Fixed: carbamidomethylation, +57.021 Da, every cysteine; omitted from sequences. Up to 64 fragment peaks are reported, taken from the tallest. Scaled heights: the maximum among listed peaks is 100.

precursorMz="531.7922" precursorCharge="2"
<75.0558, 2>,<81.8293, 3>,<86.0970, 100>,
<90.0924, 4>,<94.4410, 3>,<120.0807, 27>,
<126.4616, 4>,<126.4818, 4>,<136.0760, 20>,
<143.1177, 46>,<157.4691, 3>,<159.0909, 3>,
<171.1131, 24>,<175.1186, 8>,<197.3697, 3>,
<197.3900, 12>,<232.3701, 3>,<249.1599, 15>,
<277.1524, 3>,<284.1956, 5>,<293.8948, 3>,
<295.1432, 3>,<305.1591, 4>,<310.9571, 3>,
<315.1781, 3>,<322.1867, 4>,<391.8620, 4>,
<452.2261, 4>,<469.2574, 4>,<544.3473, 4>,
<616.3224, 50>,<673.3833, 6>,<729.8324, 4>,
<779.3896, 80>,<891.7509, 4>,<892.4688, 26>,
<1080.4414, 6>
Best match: GIIYFFFR (prob. 0.99)
PTMs: none | Precursor error: +0.0 ppm | Intensity explained: 84% | Bond coverage: 6 of 7
Explained peaks:
86.0970 → immonium L/I
120.0807 → immonium F
136.0760 → immonium Y
143.1177 → a2
171.1131 → b2
175.1186 → y1
249.1599 → int IY-CO
277.1524 → int IY
284.1956 → b3
295.1432 → int FF
305.1591 → y2-NH3
322.1867 → y2
452.2261 → y3-NH3
469.2574 → y3
616.3224 → y4
779.3896 → y5
892.4688 → y6

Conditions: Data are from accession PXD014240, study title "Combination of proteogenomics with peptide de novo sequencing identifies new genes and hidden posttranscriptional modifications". Source organism: Sordaria macrospora. Recorded for this sample: strain: R19027 (wild type); genotype: wild type; genome: PRJNA391581; material: mycelium; time: 7 days; medium: BMM liquid medium; method: trypsin digestion, pH 8. Digestion of the proteins employed trypsin.